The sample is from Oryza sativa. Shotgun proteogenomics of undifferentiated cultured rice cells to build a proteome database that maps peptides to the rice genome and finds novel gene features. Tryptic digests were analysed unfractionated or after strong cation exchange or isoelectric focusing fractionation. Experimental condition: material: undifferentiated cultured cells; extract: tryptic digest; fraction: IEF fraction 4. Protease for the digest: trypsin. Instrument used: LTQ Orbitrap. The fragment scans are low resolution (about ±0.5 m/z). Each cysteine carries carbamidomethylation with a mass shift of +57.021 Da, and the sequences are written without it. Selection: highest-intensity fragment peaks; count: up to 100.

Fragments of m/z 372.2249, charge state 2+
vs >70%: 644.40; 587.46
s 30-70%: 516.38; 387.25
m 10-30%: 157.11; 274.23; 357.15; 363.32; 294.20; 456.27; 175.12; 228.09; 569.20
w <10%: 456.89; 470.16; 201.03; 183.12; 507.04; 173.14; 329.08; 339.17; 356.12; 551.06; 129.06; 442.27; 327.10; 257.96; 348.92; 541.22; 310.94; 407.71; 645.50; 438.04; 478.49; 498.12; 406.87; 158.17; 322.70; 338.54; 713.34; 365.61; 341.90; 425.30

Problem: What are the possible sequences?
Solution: VGAEIVR (prob. 0.99)

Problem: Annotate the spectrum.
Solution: y6 = 644.40, y5 = 587.46, y4 = 516.38, y3 = 387.25, b2 = 157.11, y2 = 274.23, b4 = 357.15, precursor-H2O²⁺ = 363.32, y5²⁺ = 294.20, y1 = 175.12, b3 = 228.09, b6 = 569.20, b5 = 470.16, b4-H2O = 339.17, a2 = 129.06, a5 = 442.27, y6 isotope = 645.50

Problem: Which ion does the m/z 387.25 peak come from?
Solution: mz=387.25; ion=y3; description=the last 3 residues (IVR), charge 1+

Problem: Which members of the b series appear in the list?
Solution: b2, b3, b4, b5 and b6.